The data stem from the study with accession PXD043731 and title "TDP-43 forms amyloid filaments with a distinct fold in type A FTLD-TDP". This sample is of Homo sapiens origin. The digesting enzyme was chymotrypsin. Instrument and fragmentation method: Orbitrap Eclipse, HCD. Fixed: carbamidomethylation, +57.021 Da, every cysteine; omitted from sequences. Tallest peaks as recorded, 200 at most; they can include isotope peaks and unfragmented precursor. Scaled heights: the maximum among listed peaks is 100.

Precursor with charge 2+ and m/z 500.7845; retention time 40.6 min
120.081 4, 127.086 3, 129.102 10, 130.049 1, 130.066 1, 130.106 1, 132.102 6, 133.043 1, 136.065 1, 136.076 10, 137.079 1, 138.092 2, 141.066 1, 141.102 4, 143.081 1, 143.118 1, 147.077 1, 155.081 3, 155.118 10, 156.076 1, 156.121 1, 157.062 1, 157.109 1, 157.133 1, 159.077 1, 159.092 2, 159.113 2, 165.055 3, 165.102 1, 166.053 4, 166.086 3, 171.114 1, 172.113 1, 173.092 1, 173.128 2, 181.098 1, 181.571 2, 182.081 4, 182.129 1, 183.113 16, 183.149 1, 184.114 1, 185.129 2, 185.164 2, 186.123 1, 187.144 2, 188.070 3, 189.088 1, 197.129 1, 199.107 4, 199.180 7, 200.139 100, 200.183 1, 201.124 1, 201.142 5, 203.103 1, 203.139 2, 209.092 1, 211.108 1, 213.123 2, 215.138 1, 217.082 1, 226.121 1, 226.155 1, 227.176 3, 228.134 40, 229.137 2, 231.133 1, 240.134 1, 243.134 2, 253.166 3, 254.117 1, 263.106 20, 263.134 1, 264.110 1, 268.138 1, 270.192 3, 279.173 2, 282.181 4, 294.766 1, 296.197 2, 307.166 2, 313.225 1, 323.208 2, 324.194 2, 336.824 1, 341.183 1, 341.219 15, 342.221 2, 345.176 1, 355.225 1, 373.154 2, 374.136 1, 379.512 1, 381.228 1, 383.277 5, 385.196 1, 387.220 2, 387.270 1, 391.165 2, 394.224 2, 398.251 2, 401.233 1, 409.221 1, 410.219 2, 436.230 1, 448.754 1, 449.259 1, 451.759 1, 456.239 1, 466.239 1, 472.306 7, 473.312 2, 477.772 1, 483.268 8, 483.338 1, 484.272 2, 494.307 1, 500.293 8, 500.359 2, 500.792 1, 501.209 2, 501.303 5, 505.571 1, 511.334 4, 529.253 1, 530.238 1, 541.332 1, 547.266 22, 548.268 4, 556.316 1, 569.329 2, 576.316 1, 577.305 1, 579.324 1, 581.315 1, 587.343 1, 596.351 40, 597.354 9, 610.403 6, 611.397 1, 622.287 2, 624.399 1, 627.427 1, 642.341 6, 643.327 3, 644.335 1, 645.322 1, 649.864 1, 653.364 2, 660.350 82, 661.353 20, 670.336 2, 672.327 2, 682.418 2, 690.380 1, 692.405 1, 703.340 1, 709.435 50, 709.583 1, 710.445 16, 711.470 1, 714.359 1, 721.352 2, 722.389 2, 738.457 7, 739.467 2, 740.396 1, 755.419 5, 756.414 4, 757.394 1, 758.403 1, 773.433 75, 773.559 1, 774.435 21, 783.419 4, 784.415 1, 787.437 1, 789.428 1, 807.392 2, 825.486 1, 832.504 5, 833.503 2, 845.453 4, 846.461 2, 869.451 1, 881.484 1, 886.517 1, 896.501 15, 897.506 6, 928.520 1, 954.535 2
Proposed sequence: NLILRQPM[Oxidation]
Posterior probability: 0.98
Modifications: oxidation on M8 | Error: +0.9 ppm | Intensity explained: 66% | Cleavages seen: 7 of 7 | From protein: Elongation factor Tu, mitochondrial (TUFM, P49411) | Position in protein: 410-417 | Precursor neutral mass: 999.554 Da
Identified fragments: y1 +M[Oxidation] (166.053), y2 +P (263.106), y3 +Q (391.165), y4 +R (547.266), y5 +L (660.350), y6 +I (773.433), y6 2+ (387.220), y7 +L (886.517), b2 +NL (228.134), b3 +I (341.219), b5 +LR (610.403), b6 +Q (738.457), y2-CH4SO (199.107), y3-H2O (373.154), y3-NH3 (374.136), y4-CH4SO (483.268), y4-H2O (529.253), y4-NH3 (530.238), y5-CH4SO (596.351), y5-NH3 (643.327), y6-CH4SO (709.435), b2-NH3 (211.108), b3-H2O (323.208), b3-NH3 (324.194), a2 (200.139), a3 (313.225), LI-CO internal (199.180), QP internal (226.121), LI internal (227.176), LR internal (270.192), ILR internal (383.277), LRQ internal (398.251), ILRQ internal (511.334), LI-CO internal isotope (200.183), a2 isotope (201.142), b2 isotope (229.137), y2 isotope (264.110), b3 isotope (342.221), y4-CH4SO isotope (484.272), y4 isotope (548.268), y5-CH4SO isotope (597.354), y5-NH3 isotope (644.335), y5 isotope (661.353), y6-CH4SO isotope (710.445), y6 isotope (774.435)